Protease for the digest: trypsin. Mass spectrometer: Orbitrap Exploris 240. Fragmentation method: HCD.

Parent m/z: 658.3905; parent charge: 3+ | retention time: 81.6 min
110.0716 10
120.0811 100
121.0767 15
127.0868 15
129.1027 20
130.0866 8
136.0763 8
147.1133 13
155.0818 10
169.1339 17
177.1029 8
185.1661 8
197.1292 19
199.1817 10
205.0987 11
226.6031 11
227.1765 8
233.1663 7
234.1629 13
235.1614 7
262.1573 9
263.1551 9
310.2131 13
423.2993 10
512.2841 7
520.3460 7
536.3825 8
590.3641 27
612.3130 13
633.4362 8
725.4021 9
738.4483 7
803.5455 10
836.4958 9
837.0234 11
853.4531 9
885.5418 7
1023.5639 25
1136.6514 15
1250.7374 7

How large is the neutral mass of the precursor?
From (m/z − 1.00728) × 3 we get 1972.150 Da.

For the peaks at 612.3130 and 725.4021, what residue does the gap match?
A residue mass of 113.0841, that of leucine or isoleucine (L/I), matches the observed gap of 113.0891.

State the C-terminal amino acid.
Residue: lysine (K).

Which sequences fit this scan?
FGPPVLLLLGLQLHEAQK
ID confidence: 99%

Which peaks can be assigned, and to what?
y(1) 147.1133; y(5) 612.3130; y(6) 725.4021; y(7) 853.4531; y(9) 1023.5639; y(9)++ 512.2841; y(10) 1136.6514; y(13)++ 738.4483; y(16)+++ 590.3641; b(2) 205.0987; y(1)-H2O 129.1027; y(1)-NH3 130.0866; a(2) 177.1029; int(GP-CO) 127.0868; int(GP) 155.0818; int(PV-CO) 169.1339; int(PV) 197.1292; int(LL-CO) 199.1817; int(LL) 227.1765; int(PVL) 310.2131; int(PVLL) 423.2993; int(PVLLL) 536.3825; int(PPVLLL) 633.4362; H immonium 110.0716; F immonium 120.0811